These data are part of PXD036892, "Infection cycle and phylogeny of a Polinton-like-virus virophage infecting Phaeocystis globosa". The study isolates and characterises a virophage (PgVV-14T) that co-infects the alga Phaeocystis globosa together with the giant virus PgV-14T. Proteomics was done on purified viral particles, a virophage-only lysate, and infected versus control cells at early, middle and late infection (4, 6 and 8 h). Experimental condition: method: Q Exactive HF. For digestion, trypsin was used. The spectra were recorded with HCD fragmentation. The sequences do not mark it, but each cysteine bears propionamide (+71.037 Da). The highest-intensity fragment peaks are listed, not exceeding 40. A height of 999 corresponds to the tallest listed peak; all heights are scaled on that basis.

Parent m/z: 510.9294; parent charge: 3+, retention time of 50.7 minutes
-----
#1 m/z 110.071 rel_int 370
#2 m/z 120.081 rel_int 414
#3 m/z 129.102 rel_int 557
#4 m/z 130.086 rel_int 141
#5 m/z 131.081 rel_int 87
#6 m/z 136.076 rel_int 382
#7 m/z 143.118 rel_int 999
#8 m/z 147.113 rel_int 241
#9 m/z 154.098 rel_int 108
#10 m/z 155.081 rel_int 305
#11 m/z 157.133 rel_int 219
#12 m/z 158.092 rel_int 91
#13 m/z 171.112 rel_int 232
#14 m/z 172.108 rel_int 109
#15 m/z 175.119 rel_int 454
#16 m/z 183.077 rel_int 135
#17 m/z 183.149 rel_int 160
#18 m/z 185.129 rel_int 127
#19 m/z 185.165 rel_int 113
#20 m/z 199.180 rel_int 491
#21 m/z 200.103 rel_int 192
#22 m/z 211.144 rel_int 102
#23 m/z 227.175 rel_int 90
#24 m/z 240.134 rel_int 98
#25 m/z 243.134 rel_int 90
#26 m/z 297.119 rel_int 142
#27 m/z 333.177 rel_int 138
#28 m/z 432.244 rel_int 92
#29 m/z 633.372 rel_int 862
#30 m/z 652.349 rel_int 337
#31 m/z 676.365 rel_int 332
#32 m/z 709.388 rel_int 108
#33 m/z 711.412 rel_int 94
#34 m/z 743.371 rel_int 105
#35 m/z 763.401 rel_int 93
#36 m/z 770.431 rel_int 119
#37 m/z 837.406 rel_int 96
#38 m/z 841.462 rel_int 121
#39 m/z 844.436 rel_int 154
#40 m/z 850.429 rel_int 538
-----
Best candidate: QALETM[Oxidation]AHPFITR
Match confidence: good, 90%
Lower-ranked matches: none in contention
Elemental formula: C67H107N19O20S
Theoretical neutral mass: 1529.7660 Da
Intensity explained: 30%
Bond coverage: 5 of 12
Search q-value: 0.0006
Observed mass: 1529.766 Da
Residues the ladder does not order: Q1-A2, L3-M6, P9-T12
Assigned peaks: 175.119 = y1 | 633.372 = y5 | 770.431 = y6 | 841.462 = y7 | 200.103 = b2 | 158.092 = y1-NH3 | 183.077 = b2-NH3 | 172.108 = a2 | 110.071 = imm(H) | 120.081 = imm(F)